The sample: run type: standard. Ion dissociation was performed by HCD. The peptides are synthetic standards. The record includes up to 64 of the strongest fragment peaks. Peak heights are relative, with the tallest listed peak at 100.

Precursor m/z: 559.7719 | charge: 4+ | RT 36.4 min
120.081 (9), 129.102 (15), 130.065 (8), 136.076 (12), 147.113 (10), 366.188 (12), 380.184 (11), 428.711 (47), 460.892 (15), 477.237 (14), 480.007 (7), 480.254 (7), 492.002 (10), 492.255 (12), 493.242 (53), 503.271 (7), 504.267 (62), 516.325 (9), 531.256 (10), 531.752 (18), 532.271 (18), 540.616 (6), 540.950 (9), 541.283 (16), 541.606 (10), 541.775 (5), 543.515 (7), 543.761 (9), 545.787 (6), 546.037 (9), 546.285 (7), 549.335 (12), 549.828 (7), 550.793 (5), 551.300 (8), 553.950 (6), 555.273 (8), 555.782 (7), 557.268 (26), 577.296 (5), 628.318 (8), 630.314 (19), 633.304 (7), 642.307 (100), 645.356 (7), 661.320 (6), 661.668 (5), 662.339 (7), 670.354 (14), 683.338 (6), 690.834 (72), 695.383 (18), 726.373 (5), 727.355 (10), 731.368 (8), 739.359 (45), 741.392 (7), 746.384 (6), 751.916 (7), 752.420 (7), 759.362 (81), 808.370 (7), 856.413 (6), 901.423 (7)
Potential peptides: {"MVRGWEPPPGLDC[Carbamidomethyl]AISEGHK": "90%"}
Chemical formula: C97H150N28O29S2
Theoretical neutral mass: 2235.0565 Da
Precursor error: +0.9 ppm
Matched intensity: 57%
Bond coverage: 9 of 19
Order not fixed by the main ion series: M1-W5, P9-D12, S16-H19
Annotation:
mz,ion
129.102,y1-H2O
147.113,y1
380.184,b6(2+)
428.711,b7(2+)
460.892,y13(3+)
477.237,b8(2+)
493.242,y14(3+)
555.273,p-H2O(4+)
557.268,y5
577.296,PPPGLD internal
630.314,b5
633.304,y12-H2O(2+)
642.307,y12(2+)
670.354,y6
690.834,y13(2+)
731.368,a6
739.359,y14(2+)
741.392,y7
759.362,b6
856.413,b7
901.423,y8